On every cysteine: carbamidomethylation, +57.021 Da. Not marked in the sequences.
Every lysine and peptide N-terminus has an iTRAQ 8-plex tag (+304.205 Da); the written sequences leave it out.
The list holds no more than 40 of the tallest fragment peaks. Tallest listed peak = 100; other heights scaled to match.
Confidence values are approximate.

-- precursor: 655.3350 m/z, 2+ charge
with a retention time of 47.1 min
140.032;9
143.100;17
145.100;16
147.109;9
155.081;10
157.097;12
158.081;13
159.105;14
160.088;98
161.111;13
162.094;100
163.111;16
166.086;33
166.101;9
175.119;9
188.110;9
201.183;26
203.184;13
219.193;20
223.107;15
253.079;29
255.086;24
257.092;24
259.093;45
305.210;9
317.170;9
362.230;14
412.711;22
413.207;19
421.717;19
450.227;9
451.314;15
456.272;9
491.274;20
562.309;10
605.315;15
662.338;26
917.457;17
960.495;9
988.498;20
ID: GENGPTGAVGF
Conf.: firm
PTMs: only the fixed ones
Molecular formula: C50[13C]7H88N15[15N]O19
Calculated mass: 1308.6617 Da
Cleavages seen: 9 of 10
Residues the ladder does not order: P5-T6
Fragment annotation: [(166.086, "y(1)"), (662.338, "b(4)"), (491.274, "b(2)"), (988.498, "b(8)"), (917.457, "b(7)"), (223.107, "y(2)"), (605.315, "b(3)"), (362.230, "b(1)"), (305.210, "whole tag"), (450.227, "y(5)"), (960.495, "a(8)")]

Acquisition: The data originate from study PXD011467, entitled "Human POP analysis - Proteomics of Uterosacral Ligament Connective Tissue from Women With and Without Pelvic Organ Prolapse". Taxon: Homo sapiens. Digestion enzyme: trypsin. Tandem mass spectra were obtained on Q Exactive.